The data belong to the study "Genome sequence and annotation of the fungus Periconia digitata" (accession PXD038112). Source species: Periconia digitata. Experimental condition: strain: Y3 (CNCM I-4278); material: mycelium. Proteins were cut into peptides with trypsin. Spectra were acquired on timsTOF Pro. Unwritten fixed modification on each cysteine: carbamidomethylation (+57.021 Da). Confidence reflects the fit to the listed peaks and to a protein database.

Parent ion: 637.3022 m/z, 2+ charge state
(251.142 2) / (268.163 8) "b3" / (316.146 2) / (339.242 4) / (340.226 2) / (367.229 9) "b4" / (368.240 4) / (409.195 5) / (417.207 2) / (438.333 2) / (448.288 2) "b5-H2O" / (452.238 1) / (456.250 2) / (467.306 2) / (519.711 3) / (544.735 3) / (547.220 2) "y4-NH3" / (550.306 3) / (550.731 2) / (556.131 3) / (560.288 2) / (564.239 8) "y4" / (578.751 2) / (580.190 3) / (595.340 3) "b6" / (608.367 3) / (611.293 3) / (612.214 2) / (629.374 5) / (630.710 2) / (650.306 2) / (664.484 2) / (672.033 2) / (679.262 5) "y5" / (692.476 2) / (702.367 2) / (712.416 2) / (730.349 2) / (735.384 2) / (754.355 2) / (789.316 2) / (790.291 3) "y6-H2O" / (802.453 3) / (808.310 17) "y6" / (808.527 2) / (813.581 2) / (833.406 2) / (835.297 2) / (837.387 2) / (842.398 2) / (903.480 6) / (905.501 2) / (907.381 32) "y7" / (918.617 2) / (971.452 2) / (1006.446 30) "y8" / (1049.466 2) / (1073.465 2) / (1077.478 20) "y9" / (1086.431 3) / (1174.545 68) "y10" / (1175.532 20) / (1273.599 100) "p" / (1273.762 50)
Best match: VPAVVEDMEER, near certain
Molecular formula: C53H88N14O20S; Calculated monoisotopic mass: 1272.6020 Da; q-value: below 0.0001; From protein: Uncharacterized protein (PDIGIT_LOCUS8330, A0A9W4UFI3); Observed mass: 1272.590 Da